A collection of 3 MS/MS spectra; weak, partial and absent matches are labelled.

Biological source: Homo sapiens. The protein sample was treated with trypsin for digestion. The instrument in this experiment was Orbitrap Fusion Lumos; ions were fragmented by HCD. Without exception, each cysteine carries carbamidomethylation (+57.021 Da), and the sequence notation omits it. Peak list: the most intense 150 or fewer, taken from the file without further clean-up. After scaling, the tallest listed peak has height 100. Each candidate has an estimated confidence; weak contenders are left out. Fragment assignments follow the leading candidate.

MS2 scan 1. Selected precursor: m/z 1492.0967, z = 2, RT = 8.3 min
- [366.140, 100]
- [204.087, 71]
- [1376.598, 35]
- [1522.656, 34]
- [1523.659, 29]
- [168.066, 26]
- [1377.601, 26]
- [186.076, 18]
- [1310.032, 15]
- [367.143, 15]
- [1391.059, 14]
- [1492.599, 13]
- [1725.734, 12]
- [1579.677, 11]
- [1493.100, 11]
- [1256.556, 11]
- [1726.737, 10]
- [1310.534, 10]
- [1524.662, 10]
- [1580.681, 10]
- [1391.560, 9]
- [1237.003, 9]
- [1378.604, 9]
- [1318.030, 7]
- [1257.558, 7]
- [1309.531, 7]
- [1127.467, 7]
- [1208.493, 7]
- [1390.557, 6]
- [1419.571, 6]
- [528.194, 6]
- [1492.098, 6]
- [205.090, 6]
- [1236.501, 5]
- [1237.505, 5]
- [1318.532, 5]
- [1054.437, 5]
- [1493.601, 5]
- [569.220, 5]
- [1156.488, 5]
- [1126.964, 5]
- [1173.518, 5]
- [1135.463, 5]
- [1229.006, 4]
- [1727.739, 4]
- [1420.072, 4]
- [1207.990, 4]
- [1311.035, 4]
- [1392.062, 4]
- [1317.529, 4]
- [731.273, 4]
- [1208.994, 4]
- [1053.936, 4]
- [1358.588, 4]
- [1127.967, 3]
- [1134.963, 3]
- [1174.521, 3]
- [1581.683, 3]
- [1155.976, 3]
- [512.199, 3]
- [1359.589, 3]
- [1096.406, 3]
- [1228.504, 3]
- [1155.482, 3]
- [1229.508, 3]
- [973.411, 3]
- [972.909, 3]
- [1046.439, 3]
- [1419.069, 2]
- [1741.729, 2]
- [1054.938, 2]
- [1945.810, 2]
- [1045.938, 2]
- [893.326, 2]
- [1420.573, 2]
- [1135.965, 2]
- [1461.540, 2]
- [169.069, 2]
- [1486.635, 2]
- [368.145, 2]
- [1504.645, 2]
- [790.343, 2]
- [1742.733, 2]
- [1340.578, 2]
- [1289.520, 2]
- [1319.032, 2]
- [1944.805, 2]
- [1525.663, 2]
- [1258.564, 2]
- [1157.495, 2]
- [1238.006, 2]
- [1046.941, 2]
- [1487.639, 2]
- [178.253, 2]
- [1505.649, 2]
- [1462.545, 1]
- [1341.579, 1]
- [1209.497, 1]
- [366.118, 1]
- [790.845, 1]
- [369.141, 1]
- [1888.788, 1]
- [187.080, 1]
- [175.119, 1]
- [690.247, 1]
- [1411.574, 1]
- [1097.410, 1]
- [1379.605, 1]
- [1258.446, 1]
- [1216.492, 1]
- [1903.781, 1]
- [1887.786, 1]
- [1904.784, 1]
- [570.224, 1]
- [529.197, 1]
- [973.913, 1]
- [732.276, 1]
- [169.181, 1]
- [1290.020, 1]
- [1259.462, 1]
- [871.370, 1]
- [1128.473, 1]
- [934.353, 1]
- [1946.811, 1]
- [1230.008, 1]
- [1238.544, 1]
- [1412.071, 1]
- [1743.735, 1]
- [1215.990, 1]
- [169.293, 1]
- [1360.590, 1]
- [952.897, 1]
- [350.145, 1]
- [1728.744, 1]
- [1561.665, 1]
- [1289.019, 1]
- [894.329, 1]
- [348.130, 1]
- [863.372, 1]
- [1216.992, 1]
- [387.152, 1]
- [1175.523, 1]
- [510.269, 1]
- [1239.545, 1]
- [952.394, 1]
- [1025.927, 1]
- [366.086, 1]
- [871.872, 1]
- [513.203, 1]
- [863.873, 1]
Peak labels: none made
Top candidate: no reliable match

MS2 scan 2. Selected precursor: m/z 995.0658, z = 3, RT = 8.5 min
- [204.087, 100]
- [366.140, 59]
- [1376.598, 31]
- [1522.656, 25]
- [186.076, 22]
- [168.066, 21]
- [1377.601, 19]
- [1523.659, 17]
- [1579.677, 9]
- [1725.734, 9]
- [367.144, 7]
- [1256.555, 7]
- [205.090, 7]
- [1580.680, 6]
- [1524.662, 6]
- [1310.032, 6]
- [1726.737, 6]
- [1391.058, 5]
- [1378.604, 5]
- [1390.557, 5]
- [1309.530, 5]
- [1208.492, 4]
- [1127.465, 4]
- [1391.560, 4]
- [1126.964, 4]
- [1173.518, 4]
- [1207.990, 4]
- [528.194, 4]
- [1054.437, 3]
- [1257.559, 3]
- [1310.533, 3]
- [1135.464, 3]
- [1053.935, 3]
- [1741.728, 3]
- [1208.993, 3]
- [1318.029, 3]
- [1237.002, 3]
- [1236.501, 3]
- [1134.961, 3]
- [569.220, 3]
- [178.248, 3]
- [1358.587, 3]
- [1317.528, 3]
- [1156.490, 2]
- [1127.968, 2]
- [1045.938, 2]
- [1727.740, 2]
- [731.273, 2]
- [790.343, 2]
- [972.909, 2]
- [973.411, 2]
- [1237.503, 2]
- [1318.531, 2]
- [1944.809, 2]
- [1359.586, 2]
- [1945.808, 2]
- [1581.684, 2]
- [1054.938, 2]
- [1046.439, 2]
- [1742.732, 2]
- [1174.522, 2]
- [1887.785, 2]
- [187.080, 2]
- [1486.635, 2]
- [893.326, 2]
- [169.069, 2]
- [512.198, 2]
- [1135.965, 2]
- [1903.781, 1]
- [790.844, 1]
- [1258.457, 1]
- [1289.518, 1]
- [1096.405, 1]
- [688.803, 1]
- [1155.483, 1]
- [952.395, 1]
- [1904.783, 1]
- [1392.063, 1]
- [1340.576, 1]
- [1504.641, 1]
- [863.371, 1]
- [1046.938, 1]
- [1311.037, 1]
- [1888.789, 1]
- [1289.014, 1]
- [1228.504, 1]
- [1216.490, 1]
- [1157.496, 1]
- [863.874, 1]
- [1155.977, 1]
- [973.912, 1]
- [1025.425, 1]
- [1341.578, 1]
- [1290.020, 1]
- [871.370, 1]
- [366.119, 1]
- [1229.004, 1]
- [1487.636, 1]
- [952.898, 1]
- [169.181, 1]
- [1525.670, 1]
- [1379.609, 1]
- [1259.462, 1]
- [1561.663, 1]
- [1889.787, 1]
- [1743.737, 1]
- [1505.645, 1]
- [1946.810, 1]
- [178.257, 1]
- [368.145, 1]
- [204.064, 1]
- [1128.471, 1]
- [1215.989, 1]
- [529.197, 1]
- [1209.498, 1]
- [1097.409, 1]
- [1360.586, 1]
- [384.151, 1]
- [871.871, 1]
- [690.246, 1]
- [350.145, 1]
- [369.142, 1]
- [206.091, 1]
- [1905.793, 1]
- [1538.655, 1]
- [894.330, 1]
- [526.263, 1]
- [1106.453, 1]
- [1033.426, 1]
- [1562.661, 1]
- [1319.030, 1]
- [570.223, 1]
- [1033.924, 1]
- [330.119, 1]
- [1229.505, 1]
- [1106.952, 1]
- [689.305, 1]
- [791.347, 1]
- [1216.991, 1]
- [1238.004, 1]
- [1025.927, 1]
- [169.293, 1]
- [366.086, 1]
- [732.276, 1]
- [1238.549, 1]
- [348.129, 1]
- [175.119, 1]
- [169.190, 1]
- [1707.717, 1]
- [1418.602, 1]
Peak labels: none made
Top candidate: unassigned

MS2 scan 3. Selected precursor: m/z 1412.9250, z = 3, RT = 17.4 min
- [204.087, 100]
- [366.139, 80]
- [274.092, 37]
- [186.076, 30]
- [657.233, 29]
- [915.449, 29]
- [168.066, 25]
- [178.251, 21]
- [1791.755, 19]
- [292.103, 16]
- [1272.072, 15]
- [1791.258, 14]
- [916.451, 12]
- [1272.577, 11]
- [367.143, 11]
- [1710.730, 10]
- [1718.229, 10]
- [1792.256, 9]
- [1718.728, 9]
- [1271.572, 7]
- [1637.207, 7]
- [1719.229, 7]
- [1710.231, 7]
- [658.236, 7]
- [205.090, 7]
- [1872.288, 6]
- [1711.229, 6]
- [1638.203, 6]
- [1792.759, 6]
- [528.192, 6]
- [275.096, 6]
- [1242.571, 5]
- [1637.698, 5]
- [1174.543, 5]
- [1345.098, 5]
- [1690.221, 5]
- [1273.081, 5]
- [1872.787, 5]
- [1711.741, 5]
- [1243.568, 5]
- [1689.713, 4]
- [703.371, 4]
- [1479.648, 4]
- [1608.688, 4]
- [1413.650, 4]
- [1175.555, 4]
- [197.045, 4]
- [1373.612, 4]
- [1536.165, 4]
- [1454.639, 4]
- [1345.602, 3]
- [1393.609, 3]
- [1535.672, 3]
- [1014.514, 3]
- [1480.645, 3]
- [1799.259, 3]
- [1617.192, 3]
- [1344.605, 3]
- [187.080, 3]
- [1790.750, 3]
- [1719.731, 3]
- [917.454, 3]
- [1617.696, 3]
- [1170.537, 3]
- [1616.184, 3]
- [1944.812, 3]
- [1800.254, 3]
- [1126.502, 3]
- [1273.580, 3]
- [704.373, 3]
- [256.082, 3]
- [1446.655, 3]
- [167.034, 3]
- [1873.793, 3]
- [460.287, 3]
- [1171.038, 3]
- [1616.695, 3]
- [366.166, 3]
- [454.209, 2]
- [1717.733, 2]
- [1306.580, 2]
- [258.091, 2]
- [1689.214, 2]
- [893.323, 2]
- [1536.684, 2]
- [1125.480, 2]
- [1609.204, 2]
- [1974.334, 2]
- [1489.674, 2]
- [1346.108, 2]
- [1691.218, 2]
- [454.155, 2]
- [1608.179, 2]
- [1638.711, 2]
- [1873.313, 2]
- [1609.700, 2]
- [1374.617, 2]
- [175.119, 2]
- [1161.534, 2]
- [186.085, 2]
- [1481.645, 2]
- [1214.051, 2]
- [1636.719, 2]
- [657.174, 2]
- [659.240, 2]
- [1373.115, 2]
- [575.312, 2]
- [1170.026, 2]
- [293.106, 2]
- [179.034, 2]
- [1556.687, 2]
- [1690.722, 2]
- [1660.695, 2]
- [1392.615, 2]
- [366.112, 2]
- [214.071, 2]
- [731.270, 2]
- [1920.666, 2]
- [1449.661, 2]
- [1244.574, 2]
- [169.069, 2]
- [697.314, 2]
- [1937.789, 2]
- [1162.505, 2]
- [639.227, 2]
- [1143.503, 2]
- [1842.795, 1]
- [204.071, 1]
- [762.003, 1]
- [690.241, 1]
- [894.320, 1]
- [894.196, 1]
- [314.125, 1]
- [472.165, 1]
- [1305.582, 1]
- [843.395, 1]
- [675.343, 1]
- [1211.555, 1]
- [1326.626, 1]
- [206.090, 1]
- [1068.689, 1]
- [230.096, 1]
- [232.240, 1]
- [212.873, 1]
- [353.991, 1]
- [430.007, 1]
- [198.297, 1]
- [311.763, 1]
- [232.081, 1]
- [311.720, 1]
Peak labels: 175.119 (y1), 460.287 (y4), 575.312 (y5), 703.371 (y6), 915.449 (y8), 1014.514 (y9), 1174.543 (y10), 1305.582 (y11), 1392.615 (y12), 1479.648 (y13), 675.343 (b6), 1636.719 (b15), 843.395 (b8-NH3), 168.066 (ox HexNAc-2H2O), 186.076 (ox HexNAc-H2O), 204.087 (ox HexNAc), 274.092 (ox NeuAc-H2O), 292.103 (ox NeuAc), 366.139 (ox HexHexNAc), 528.192 (ox Hex2HexNAc), 657.233 (ox HexHexNAcNeuAc), 1170.026 (Y0 2+), 1271.572 (Y1 2+), 1344.605 (Y1+Fuc 2+), 1373.115 (Y2 2+), 1616.184 (Y5 2+), 186.085 (internal NA), 169.069 (ox HexNAc-2H2O M+1), 187.080 (ox HexNAc-H2O M+1), 205.090 (ox HexNAc M+1), 275.096 (ox NeuAc-H2O M+1), 293.106 (ox NeuAc M+1), 367.143 (ox HexHexNAc M+1), 658.236 (ox HexHexNAcNeuAc M+1), 659.240 (ox HexHexNAcNeuAc M+2), 704.373 (y6 M+1), 916.451 (y8 M+1), 917.454 (y8 M+2), 1170.537 (Y0 2+ M+1), 1171.038 (Y0 2+ M+2), 1175.555 (y10 M+1), 1272.072 (Y1 2+ M+1), 1272.577 (Y1 2+ M+2), 1273.081 (Y1 2+ M+3), 1345.098 (Y1+Fuc 2+ M+1), 1345.602 (Y1+Fuc 2+ M+2), 1346.108 (Y1+Fuc 2+ M+3), 1373.612 (Y2 2+ M+1), 1480.645 (y13 M+1), 1481.645 (y13 M+2), 1616.695 (Y5 2+ M+1), 1617.192 (Y5 2+ M+2), 1617.696 (Y5 2+ M+3)
Top candidate: GLTFQQN[Glycan:HexNAc4Hex4Fuc1NeuAc1]ASSMCVPDQDTAIR
Est. probability: 0.90